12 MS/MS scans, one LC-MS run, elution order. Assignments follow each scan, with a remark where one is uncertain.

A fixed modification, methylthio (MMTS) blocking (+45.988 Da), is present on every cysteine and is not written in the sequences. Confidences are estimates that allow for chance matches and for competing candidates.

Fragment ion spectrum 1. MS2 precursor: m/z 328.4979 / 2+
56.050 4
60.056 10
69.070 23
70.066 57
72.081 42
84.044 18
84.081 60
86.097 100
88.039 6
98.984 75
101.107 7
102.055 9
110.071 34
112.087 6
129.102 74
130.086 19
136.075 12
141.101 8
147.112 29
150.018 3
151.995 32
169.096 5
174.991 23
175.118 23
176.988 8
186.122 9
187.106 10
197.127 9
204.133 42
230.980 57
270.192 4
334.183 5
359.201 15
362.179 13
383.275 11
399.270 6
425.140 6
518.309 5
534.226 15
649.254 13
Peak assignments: no ion series assigned
Suggested sequence: no peptide assigned

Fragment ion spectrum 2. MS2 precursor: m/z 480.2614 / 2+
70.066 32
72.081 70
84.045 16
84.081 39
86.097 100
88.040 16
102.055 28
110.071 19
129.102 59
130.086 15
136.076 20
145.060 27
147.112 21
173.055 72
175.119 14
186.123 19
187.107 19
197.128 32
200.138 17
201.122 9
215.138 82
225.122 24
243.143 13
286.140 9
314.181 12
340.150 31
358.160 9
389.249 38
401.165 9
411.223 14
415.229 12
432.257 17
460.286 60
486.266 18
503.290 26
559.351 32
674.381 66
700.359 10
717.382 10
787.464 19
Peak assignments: no ion series assigned
Suggested sequence: unassigned

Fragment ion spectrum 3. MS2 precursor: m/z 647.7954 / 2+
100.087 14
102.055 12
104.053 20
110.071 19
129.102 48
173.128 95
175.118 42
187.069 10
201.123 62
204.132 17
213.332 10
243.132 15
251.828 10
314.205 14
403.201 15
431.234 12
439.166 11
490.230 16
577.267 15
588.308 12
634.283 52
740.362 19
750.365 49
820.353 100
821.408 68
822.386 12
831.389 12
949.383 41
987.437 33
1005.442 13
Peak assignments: no ion series assigned
Suggested sequence: unassigned

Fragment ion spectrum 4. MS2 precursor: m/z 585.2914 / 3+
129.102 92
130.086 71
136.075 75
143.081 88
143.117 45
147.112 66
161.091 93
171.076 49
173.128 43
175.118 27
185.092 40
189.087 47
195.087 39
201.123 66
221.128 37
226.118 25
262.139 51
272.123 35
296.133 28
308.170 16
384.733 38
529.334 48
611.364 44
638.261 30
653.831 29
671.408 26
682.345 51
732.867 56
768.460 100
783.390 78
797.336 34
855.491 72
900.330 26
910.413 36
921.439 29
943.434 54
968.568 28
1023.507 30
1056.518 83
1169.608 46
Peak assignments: no ion series assigned
Suggested sequence: no peptide assigned

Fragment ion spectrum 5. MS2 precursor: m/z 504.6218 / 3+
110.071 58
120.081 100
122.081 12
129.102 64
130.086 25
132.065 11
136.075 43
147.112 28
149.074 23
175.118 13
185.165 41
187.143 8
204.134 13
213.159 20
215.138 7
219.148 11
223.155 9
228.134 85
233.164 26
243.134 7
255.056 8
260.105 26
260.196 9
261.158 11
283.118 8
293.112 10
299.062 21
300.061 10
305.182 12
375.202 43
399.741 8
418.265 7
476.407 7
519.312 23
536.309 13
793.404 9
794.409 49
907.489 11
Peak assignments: no ion series assigned
Suggested sequence: no reliable match

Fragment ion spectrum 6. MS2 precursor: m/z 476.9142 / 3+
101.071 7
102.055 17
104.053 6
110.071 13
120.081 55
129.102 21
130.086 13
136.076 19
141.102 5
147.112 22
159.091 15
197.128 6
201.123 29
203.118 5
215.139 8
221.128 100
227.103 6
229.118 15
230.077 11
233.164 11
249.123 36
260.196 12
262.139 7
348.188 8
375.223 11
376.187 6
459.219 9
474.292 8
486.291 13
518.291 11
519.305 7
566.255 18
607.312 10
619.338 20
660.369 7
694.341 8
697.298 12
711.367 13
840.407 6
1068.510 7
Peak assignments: no ion series assigned
Suggested sequence: not identified

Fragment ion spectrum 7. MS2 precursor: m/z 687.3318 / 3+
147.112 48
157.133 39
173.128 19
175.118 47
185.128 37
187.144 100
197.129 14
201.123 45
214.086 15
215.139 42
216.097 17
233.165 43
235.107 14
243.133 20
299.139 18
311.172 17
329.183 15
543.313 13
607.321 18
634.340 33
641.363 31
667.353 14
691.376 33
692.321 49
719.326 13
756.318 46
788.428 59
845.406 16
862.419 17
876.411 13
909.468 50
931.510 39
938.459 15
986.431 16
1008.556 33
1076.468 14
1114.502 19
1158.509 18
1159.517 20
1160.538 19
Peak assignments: no ion series assigned
Suggested sequence: unidentified

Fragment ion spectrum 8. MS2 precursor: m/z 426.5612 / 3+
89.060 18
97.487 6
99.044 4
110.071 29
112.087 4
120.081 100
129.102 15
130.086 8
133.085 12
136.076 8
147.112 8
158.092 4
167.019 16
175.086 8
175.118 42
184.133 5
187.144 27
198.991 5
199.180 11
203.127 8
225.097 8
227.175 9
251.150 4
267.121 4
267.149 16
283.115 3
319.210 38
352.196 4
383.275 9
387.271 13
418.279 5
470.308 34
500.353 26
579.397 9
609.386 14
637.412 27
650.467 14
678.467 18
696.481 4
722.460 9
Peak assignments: no ion series assigned
Suggested sequence: no confident match

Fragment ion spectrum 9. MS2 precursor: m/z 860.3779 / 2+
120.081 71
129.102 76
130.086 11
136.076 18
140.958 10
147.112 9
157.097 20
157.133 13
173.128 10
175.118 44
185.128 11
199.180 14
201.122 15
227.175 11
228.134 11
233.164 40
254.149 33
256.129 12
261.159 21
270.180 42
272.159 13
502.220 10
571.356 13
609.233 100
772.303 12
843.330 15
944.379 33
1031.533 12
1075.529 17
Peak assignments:
* 129.102 = y1-H2O
* 130.086 = y1-NH3
* 136.076 = Y immonium
* 147.112 = y1
* 157.133 = a2
* 185.128 = b2
* 254.149 = b3-H2O
* 272.159 = b3
* 609.233 = y5
* 772.303 = y6
* 843.330 = y7
* 944.379 = y8
Suggested sequence: LASLECLTAYPESCK 99%

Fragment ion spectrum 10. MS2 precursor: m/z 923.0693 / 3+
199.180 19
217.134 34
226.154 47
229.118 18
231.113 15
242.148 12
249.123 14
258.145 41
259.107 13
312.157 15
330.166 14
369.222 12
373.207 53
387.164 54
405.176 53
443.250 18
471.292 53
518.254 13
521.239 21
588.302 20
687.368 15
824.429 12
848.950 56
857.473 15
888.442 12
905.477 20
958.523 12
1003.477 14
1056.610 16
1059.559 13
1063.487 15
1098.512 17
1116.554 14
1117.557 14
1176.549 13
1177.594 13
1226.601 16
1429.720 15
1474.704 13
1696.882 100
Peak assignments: no ion series assigned
Suggested sequence: unknown

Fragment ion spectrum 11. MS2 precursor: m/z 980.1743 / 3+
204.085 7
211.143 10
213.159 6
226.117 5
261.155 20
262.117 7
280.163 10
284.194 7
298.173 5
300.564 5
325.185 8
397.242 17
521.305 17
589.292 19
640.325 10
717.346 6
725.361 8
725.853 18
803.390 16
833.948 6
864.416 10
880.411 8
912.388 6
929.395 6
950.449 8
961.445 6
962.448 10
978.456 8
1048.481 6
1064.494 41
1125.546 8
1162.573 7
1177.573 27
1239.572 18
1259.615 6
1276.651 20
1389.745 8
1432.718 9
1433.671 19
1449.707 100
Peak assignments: no ion series assigned
Suggested sequence: unknown

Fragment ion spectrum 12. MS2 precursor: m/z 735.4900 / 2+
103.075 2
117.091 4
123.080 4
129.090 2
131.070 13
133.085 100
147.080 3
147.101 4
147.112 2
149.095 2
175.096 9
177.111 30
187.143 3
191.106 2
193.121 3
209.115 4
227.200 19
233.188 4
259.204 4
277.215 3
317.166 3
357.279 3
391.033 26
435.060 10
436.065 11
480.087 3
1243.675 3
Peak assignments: no ion series assigned
Suggested sequence: not identified

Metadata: Sampled organism(s): Saccharomyces cerevisiae. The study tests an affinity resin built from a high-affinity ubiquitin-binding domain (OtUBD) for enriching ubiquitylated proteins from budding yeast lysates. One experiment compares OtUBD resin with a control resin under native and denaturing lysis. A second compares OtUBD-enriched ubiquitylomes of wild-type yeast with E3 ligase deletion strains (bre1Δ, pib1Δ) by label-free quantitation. The sample: material: whole cell lysate, affinity pulldown eluate; medium: YPD; time: mid-exponential phase. Protease: trypsin. Tandem mass spectra were obtained on Q Exactive.